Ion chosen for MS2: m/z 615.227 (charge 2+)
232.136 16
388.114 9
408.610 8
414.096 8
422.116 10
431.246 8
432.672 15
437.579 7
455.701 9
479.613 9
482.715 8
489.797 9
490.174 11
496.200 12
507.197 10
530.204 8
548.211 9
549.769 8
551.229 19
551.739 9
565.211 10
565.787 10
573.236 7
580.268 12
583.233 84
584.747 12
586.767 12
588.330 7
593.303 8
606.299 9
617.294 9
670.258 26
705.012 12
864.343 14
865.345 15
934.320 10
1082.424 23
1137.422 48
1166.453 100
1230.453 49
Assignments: y7^2 at 432.672 | y4-NH3 at 490.174 | b5-CH4SO at 496.200 | y4 at 507.197 | y5 at 670.258 | y7 at 864.343 | y7 13C at 865.345 | b8-CH4SO at 934.320 | y9 at 1082.424
Potential peptides:
#1 M[+15.9949]AM[+15.9949]GHYC[+57.0215]DGR - 90%
Theoretical neutral mass: 1228.4423 Da
Explained intensity: 20%
Bond coverage: 4 of 9
Organism: Caulobacter vibrioides
Order taken from the database: A2-M3, G4-H5, C7-R10

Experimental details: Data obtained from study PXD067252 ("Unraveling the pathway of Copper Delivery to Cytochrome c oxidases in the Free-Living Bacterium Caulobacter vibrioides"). Species of origin: Caulobacter vibrioides NA1000. Sample conditions: strain: NA1000; material: whole cells. The protease here was trypsin. Instrument of acquisition: timsTOF Pro.